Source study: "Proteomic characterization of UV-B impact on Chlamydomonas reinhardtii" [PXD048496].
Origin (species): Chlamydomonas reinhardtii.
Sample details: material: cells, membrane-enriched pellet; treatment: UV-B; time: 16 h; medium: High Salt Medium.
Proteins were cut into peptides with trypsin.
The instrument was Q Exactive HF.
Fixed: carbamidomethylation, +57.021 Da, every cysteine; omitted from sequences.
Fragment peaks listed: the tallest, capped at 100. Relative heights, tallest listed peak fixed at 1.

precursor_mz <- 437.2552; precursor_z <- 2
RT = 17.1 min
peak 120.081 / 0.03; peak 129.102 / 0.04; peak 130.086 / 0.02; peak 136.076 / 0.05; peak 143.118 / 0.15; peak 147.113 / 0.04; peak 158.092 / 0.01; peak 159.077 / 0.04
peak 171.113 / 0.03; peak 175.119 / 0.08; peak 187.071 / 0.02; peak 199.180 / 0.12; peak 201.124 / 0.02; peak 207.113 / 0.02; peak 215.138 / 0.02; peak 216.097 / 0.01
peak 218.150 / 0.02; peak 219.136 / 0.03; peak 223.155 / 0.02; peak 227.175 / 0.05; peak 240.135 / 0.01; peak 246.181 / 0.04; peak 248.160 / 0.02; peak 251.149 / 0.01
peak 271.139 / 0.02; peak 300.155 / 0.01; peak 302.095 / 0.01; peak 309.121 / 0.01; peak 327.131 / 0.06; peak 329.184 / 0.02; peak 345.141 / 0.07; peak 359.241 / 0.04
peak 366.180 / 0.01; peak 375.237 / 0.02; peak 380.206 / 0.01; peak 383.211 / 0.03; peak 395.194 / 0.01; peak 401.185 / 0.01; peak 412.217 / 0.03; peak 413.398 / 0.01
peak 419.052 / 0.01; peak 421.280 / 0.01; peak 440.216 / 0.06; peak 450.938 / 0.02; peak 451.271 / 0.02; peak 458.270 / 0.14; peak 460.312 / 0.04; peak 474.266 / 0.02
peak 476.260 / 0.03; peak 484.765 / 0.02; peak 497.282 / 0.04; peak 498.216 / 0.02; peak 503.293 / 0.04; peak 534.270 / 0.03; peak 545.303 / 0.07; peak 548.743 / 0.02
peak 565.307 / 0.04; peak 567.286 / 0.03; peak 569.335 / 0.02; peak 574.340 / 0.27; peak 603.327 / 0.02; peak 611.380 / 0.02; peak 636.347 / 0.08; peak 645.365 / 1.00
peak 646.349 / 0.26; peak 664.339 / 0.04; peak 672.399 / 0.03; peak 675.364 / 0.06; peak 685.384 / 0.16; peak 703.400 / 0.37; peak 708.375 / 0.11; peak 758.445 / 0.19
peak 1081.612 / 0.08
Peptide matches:
- GLENTLVK (prob. 0.95)
PTMs: none | Theoretical neutral mass: 872.4967 Da | Intensity explained: 20% | Cleavages seen: 5 of 7 | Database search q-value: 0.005 | Source protein: Uncharacterized protein (CHLRE_06g298350v5, A8IP37) | Residues: 134-141 | Organism: Chlamydomonas reinhardtii | Precursor neutral mass: 872.496 Da
Annotation:
y(1)-H2O 129.102
y(1)-NH3 130.086
a(2) 143.118
y(1) 147.113
b(2) 171.113
y(2) 246.181
b(3) 300.155
y(4) 460.312
b(5)-NH3 498.216
y(6)-H2O 685.384
y(6) 703.400